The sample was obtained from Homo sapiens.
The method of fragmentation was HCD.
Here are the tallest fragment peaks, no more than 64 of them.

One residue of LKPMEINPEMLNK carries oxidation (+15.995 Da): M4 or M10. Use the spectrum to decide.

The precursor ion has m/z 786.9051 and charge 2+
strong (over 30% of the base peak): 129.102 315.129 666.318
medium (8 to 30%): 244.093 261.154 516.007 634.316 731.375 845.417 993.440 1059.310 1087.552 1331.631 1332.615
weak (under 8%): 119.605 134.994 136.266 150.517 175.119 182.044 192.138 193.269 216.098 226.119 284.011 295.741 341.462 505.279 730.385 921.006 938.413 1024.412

There is a fit between y5 at 634.316, y6 at 731.375 and y9 at 1087.552 and M4, and none between y5 at 634.316, y6 at 731.375 and y9 at 1087.552 and M10. The site of modification is M4; the peptide is LKPM(+15.99)EINPEMLNK.

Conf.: secure, 99%
Annotated peaks: 129.10 (y1-H2O) | 261.15 (y2) | 505.28 (y4) | 634.32 (y5) | 666.32 (y11++) | 731.38 (y6) | 845.42 (y7) | 1087.55 (y9) | 1331.63 (y11)